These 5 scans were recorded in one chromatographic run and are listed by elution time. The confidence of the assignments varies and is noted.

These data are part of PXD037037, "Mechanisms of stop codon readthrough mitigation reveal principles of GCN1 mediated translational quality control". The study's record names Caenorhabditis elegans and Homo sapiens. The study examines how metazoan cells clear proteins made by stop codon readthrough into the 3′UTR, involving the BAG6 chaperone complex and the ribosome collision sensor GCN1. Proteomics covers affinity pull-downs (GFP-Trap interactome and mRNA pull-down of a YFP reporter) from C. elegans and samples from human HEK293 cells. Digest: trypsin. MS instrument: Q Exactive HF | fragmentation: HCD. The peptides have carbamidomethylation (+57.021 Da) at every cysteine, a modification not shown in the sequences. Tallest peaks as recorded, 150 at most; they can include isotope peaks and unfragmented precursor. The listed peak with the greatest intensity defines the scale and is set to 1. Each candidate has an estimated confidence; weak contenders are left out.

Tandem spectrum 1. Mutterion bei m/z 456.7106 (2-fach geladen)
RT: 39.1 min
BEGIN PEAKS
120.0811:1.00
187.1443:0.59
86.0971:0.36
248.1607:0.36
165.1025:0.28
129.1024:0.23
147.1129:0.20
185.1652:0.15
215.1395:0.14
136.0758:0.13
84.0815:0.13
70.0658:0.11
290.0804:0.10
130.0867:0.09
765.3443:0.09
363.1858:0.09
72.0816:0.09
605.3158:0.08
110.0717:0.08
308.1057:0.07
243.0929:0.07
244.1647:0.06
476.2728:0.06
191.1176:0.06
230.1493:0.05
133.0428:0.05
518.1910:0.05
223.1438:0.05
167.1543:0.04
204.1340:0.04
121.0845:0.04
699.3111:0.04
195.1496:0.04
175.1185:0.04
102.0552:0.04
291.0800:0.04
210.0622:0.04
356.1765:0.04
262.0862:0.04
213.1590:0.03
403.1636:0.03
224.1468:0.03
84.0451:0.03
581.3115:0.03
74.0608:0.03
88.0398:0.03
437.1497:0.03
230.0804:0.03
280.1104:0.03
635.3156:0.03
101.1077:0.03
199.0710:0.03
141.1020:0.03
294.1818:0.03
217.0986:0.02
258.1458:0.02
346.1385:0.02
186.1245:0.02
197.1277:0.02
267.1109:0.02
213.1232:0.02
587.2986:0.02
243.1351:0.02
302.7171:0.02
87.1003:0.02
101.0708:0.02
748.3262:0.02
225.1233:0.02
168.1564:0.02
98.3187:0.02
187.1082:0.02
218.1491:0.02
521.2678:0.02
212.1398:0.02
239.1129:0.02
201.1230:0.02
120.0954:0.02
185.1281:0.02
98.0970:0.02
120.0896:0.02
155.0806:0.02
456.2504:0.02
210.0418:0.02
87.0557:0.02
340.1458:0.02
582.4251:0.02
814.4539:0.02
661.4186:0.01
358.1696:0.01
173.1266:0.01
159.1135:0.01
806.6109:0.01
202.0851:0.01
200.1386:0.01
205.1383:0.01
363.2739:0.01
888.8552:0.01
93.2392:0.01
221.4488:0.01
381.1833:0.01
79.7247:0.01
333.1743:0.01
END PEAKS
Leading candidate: FCELDTK
P(correct): 99%
Backbone bonds with an ion: 6 of 6
Fragment matches: y1 (147.1129), y2 (248.1607), y3 (363.1858), y4 (476.2728), y5 (605.3158), y6 (765.3443), b2 (308.1057), b3 (437.1497), y1-H2O (129.1024), y1-NH3 (130.0867), y2-H2O (230.1493), y5-H2O (587.2986), y6-NH3 (748.3262), a2 (280.1104), CEL internal (403.1636), CELD internal (518.1910), immonium T (74.0608), immonium E-H2O (84.0451), immonium K-NH3 (84.0815), immonium L/I (86.0971), immonium D (88.0398), immonium K (101.1077), immonium E (102.0552), immonium F (120.0811), immonium C(cam) (133.0428), immonium L/I 13C (87.1003), immonium F 13C (121.0845)

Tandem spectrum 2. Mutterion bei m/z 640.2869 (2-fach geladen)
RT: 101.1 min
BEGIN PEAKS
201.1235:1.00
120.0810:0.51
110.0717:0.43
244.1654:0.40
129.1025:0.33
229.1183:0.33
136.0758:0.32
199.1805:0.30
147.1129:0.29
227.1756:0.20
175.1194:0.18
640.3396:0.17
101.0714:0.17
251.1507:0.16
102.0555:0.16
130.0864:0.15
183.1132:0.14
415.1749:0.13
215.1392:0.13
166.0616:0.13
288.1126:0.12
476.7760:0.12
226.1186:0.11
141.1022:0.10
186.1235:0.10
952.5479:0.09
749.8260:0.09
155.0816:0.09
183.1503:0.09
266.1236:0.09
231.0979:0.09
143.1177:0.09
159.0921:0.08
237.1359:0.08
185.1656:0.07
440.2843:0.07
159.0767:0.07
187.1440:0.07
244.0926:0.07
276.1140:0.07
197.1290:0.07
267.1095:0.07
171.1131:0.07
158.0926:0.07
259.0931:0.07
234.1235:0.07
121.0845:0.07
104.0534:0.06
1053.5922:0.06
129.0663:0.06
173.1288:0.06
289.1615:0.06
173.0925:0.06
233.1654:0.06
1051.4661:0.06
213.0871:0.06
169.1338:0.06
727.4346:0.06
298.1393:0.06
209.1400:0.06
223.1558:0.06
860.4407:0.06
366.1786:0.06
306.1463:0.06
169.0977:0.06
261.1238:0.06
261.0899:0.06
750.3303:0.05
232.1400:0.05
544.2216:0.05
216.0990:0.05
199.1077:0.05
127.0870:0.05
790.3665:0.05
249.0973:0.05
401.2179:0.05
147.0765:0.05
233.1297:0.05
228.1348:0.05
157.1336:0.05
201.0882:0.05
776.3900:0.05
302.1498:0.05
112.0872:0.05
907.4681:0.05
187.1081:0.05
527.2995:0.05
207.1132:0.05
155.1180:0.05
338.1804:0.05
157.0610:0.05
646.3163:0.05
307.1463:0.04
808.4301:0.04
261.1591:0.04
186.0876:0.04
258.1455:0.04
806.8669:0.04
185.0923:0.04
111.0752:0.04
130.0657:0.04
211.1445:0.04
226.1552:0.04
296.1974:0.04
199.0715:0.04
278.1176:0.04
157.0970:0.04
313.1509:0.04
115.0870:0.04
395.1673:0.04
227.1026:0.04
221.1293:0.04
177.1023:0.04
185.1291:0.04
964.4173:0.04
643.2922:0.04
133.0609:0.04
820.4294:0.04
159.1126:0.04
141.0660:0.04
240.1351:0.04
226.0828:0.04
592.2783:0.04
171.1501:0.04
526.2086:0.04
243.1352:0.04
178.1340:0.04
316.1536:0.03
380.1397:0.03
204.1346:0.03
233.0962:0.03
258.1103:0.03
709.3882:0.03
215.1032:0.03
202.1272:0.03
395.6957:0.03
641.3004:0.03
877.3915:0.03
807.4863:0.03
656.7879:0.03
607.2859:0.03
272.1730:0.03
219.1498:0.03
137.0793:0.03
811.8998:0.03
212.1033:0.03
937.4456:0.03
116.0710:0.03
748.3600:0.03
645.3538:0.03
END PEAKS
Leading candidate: DLSSSFVEHQM
P(correct): 50%
Also possible: none of these - 50%
Fragment matches: y2 (278.1176), y3 (415.1749), y4 (544.2216), y5 (643.2922), y6 (790.3665), y7 (877.3915), y8 (964.4173), y9 (1051.4661), b2 (229.1183), b3 (316.1536), y2-NH3 (261.0899), y4-H2O (526.2086), b3-H2O (298.1393), a2 (201.1235), VEH internal (366.1786), EHQ internal (395.1673), immonium Q (101.0714), immonium E (102.0555), immonium M (104.0534), immonium H (110.0717), immonium F (120.0810), immonium H 13C (111.0752), immonium F 13C (121.0845), a2 13C (202.1272)

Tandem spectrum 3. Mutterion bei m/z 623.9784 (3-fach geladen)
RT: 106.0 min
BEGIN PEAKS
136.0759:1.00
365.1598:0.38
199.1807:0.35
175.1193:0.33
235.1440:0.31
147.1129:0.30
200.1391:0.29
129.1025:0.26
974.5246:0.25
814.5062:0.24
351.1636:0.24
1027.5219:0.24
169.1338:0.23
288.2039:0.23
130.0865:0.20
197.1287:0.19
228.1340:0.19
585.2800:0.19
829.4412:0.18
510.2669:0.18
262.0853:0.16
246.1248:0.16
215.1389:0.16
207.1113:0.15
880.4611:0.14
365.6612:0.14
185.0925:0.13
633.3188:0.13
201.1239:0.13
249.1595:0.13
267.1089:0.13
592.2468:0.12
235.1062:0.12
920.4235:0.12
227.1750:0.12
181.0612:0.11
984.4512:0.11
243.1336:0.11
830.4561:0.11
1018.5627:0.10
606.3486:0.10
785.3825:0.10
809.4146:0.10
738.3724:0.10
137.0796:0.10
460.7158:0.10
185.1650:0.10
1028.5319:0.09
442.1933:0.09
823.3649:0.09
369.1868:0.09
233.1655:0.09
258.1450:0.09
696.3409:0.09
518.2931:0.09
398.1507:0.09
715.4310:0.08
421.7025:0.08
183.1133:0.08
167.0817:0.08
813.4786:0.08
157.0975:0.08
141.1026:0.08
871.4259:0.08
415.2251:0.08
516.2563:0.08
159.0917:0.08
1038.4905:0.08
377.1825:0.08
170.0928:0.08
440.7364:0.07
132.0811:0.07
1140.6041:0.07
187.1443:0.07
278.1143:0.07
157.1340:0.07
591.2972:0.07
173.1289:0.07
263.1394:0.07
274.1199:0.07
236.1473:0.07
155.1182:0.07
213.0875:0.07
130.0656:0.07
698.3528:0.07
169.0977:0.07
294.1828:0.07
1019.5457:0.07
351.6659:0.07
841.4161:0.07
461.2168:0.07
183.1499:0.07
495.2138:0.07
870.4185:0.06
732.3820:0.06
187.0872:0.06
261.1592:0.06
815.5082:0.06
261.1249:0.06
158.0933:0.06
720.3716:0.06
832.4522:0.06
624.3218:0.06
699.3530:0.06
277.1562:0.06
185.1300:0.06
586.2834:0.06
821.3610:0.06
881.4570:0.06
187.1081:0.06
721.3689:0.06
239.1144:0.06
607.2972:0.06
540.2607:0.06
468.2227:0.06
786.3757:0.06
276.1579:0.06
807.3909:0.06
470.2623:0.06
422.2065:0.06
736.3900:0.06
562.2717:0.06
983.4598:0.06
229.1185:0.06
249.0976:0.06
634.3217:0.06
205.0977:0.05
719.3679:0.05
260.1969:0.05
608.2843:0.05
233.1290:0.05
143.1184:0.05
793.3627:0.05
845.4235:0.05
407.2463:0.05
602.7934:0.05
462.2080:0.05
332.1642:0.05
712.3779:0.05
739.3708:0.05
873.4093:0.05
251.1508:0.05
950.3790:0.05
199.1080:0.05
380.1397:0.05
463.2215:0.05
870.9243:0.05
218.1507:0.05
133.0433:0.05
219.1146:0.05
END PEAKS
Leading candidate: HEMPPHIFAIADTAYR isolated at M+1
P(correct): 99%
Backbone bonds with an ion: 8 of 15
Fragment matches: y1 (175.1193), y4 (510.2669), y7 (809.4146), y8 (880.4611), y9 (1027.5219), y10 (1140.6041), y13++ (736.3900), b2 (267.1089), b3 (398.1507), b6++ (365.1598), b7++ (421.7025), y1-NH3 (158.0933), b2-H2O (249.0976), b3-H2O (380.1397), a2 (239.1144), immonium Y (136.0759), immonium Y 13C (137.0796), b6++ 13C (365.6612), b7++ 13C (422.2065), y8 13C (881.4570), y9 13C (1028.5319)

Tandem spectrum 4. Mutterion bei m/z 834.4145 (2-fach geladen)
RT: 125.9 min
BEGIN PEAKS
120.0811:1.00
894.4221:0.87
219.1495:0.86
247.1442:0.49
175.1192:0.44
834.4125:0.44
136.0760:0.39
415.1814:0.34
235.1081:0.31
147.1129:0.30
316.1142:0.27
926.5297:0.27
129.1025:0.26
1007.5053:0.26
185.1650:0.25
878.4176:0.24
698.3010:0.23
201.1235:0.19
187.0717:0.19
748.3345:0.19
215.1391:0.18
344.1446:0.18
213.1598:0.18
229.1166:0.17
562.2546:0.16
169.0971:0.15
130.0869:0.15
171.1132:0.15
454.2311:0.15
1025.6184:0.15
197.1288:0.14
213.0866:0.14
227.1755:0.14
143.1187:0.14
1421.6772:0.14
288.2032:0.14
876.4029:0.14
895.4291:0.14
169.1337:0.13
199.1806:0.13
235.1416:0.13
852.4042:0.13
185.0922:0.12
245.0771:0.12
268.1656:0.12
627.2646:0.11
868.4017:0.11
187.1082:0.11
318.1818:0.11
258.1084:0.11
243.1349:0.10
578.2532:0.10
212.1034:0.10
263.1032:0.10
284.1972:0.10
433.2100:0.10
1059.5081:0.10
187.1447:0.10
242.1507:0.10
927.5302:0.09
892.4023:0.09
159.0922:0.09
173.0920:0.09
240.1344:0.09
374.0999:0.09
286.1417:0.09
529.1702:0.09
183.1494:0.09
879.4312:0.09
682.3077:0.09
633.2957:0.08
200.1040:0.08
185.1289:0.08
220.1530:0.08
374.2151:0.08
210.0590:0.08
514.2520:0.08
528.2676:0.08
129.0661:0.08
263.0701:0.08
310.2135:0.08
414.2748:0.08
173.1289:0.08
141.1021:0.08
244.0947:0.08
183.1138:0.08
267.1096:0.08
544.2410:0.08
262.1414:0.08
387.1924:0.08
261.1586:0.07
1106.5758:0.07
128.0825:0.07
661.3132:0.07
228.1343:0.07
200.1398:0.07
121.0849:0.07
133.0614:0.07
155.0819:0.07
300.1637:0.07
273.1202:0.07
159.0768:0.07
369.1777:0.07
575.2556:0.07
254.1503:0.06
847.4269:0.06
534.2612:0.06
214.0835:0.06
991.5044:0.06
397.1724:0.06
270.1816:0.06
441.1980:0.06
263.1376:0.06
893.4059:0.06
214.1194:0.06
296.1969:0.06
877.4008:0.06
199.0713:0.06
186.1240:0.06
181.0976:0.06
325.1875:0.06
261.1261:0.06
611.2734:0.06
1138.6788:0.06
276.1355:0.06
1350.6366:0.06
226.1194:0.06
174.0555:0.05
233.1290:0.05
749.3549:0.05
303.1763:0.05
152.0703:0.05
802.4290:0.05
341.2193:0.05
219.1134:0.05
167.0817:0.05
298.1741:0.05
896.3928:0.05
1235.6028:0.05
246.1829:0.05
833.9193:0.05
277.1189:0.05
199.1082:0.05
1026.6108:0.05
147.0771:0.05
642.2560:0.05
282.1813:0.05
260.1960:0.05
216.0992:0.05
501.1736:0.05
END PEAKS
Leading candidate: unknown

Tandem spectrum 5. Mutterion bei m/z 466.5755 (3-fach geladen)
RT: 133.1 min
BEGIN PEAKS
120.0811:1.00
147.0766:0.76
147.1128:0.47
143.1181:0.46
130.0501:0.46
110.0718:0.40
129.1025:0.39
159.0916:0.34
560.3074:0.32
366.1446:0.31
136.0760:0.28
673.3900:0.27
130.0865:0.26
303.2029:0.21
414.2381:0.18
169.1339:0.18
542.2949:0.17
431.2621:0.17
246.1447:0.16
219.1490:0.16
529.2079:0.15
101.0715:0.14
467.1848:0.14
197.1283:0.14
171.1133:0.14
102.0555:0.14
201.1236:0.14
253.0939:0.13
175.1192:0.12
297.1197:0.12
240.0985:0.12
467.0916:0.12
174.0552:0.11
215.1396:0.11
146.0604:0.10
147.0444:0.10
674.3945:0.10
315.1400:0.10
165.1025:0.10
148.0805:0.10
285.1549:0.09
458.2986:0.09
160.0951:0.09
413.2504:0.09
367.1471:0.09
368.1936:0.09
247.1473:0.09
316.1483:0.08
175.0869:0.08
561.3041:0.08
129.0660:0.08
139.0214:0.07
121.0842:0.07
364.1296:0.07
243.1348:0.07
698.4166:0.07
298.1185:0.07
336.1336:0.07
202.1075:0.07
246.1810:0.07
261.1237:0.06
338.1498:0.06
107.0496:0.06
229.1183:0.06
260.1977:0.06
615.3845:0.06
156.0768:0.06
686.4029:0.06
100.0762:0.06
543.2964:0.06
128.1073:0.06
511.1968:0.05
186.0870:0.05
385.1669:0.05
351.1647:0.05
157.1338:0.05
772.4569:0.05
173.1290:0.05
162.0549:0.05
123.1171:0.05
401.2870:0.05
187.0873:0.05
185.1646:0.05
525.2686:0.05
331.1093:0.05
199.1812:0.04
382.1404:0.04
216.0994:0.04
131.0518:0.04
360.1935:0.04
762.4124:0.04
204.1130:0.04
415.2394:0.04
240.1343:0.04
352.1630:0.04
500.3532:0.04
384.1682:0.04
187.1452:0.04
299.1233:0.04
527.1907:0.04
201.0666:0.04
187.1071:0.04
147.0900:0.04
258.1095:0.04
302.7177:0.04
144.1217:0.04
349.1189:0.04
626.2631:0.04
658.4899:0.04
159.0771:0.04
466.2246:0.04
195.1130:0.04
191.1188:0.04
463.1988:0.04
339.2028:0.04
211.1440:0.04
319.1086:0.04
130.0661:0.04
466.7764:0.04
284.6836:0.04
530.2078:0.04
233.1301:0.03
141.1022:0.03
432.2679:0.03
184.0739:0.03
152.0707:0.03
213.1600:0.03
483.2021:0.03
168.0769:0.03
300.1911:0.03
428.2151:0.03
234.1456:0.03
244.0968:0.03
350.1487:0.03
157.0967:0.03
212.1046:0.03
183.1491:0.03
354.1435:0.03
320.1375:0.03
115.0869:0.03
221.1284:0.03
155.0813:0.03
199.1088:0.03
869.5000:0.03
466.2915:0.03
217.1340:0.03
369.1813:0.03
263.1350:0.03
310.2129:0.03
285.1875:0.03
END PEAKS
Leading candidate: FW(+31.99)YPVIEQGVK
P(correct): 85%
Also possible: none of these - 15%
Backbone bonds with an ion: 9 of 10
Fragment matches: y1 (147.1128), y2 (246.1810), y3 (303.2029), y4 (431.2621), y5 (560.3074), y6 (673.3900), y7 (772.4569), b2 (366.1446), b3 (529.2079), b4 (626.2631), y1-H2O (129.1025), y1-NH3 (130.0865), y4-H2O (413.2504), y4-NH3 (414.2381), y5-H2O (542.2949), b3-H2O (511.1968), a2 (338.1498), QGV internal (285.1549), PVI internal (310.2129), YPV internal (360.1935), IEQG internal (428.2151), immonium Q (101.0715), immonium E (102.0555), immonium F (120.0811), immonium Y (136.0760), immonium W (159.0916), immonium F 13C (121.0842), immonium W 13C (160.0951), b2 13C (367.1471), y4-NH3 13C (415.2394), y4 13C (432.2679), b3 13C (530.2078), y5-H2O 13C (543.2964), y6 13C (674.3945)